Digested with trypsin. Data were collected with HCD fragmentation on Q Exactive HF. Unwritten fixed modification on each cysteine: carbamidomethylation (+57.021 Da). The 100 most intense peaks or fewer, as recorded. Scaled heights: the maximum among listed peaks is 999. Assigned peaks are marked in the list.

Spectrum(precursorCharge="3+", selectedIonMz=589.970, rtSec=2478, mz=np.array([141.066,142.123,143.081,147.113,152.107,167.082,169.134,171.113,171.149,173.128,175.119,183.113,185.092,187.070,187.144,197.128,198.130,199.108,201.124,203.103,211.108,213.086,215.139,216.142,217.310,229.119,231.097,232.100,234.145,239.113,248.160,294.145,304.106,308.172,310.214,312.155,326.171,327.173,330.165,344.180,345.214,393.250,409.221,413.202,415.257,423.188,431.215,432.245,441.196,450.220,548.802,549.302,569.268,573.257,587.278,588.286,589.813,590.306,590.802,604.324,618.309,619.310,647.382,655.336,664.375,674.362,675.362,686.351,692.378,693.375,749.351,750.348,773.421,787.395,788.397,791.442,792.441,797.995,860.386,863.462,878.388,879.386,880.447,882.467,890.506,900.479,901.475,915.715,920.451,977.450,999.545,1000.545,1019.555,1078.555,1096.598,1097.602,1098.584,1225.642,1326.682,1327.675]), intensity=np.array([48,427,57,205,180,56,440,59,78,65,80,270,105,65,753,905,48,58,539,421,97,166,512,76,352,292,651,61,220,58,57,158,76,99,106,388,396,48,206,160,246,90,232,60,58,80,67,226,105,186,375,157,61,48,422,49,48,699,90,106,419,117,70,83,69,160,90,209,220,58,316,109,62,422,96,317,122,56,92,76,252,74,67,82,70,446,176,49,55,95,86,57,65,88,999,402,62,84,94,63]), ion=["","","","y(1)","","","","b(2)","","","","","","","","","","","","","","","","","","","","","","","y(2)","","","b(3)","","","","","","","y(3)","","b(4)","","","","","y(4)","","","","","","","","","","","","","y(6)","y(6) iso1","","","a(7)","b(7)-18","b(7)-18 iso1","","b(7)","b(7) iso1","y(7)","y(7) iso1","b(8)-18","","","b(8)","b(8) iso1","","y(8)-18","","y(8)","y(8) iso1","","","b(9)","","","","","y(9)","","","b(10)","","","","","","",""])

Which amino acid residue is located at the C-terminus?
Lysine (K)

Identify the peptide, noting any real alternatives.
AVHTPSVVVEMGESPTK
Chance of being right: 0.99
Likely co-fragmented peptide: LTEVTEPVLTVHSESK (3+), giving b(2) 215.139, y(2) 234.145, b(3) 344.180, y(4) 450.220, y(5) 587.278, y(6) 686.351, y(7) 787.395, y(8) 900.479, y(9) 999.545, y(10) 1096.598, y(11) 1225.642, y(12) 1326.682